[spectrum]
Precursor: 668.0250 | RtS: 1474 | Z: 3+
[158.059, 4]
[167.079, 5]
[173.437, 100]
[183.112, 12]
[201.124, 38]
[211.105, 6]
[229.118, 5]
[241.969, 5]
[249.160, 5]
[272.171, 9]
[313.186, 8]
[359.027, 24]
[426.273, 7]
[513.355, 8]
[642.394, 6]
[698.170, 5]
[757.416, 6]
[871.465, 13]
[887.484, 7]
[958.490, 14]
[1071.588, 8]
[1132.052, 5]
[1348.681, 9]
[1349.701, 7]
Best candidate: EVPSKIYNLSNDEIKPR
Assignment confidence: 99%
PTMs: none
Error: +0.0 ppm
Intensity explained: 46%
Backbone bonds with an ion: 9 of 16
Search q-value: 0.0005
Observed mass: 2001.053 Da
Order not shown by the fragments: E1-V2, P3-I6, Y7-N8, I14-K15, P16-R17
Fragment matches: 201.124 (a2), 958.490 (y8), 871.465 (y7), 272.171 (y2), 1348.681 (y11), 1071.588 (y9), 313.186 (y5-NH3(2+)), 513.355 (y4), 426.273 (int PSKI), 887.484 (y15(2+)), 642.394 (y5), 757.416 (y6), 211.105 (b2-H2O), 229.118 (b2)

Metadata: Sample organism: Clostridioides difficile 630. Cleaved with trypsin. MS2 spectra: HCD, acquired on Orbitrap Fusion.